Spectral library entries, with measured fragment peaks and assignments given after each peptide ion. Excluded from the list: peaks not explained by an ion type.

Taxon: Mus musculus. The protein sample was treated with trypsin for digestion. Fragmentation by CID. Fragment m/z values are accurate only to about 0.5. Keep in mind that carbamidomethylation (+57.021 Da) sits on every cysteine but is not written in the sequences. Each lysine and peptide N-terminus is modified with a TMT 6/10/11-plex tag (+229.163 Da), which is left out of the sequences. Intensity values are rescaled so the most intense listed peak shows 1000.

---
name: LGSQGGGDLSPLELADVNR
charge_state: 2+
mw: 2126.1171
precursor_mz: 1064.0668
mz_values: [343.21, 388.19, 389.14, 400.21, 487.17, 503.11, 574.13, 587.14, 615.18, 672.19, 687.14, 688.15, 729.19, 816.26, 901.19, 902.32, 1014.30, 1026.28, 1055.71, 1101.30, 1113.32, 1226.35, 1311.47, 1324.45, 1440.54, 1512.48, 1553.55]
intensity_values: [43, 266, 56, 43, 63, 60, 45, 56, 112, 57, 210, 88, 48, 59, 1000, 725, 170, 238, 828, 278, 118, 504, 41, 54, 131, 73, 49]
assignment: ["b(1)+", "y(3)+", "y(3)+ iso1", "b(2)+", "b(3)+", "y(4)+", "y(5)+", "a(4)+", "b(4)+", "b(5)+", "y(6)+", "y(6)+ iso1", "b(6)+", "y(7)+", "b(8)+", "b(8)+ iso1", "b(9)+", "y(9)+", "parent-NH3++", "b(10)+", "y(10)+", "y(11)+", "b(12)+", "y(12)-NH3+", "b(13)+", "y(15)+", "b(14)+"]
Confidence: 0.99

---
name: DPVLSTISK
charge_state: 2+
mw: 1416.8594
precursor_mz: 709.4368
mz_values: [345.21, 376.30, 442.23, 463.31, 513.19, 537.54, 541.32, 576.28, 626.45, 654.36, 655.30, 659.35, 677.36, 700.42, 723.36, 741.37, 764.34, 765.31, 824.43, 842.39, 877.52, 955.47, 976.47, 1042.48, 1073.75]
intensity_values: [518, 103, 21, 211, 24, 24, 135, 86, 36, 172, 22, 16, 122, 203, 23, 81, 249, 26, 37, 42, 130, 88, 24, 59, 1000]
assignment: ["b(1)+", "y(1)+", "b(2)+", "y(2)+", "a(3)+", "y(8)++", "b(3)+", "y(3)+", "a(4)+", "b(4)+", "b(4)+ iso1", "y(4)-H2O+", "y(4)+", "parent-H2O++", "b(5)-H2O+", "b(5)+", "y(5)+", "y(5)+ iso1", "b(6)-H2O+", "b(6)+", "y(6)+", "b(7)+", "y(7)+", "b(8)+", "y(8)+"]
Confidence: 0.99